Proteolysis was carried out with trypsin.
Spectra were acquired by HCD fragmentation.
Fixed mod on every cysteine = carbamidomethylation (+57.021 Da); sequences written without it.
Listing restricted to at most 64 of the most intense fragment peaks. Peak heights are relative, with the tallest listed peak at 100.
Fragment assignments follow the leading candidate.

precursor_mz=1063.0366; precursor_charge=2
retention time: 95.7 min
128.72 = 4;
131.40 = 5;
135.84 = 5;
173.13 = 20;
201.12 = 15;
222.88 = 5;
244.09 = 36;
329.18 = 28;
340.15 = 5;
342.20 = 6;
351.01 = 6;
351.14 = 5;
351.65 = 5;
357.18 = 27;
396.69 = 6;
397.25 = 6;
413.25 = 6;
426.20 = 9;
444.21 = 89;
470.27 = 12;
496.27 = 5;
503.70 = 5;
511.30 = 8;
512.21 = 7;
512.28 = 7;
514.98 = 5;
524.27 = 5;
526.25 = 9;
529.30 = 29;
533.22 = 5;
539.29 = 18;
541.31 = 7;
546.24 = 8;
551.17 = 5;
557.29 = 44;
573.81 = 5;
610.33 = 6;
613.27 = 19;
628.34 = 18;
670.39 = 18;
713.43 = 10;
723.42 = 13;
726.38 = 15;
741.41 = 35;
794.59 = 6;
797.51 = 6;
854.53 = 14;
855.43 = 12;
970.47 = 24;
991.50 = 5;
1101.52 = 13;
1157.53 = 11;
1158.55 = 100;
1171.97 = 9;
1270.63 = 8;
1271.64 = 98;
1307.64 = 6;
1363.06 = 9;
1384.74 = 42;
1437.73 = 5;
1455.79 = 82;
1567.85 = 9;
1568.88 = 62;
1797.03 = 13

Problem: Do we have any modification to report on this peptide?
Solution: Yes. Modification entry: a heavy SILAC label on K19.

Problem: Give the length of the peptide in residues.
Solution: A total of 19 residues.

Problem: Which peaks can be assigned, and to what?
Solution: 444.21 b4, 557.29 b5, 741.41 b7, 529.30 a5, 329.18 b3, 357.18 int. LQD, 173.13 a2, 613.27 y5, 670.39 b6, 539.29 b5-H2O, 726.38 y6, 201.12 b2, 854.53 b8, 723.42 b7-H2O, 855.43 y7, 470.27 int. LQDI, 526.25 y4, 426.20 b4-H2O, 1270.63 b12, 413.25 int. DIIA, 342.20 int. DII, 1437.73 y13-H2O

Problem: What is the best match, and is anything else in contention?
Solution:
1) SLQDIIAILGMDELSEEDK(+6), firm, 99%

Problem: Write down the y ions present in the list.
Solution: y4, y5, y6 and y7.

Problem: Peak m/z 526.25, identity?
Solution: m/z 526.25 is assigned as y4, that is, the last 4 residues (EEDK), charge 1+.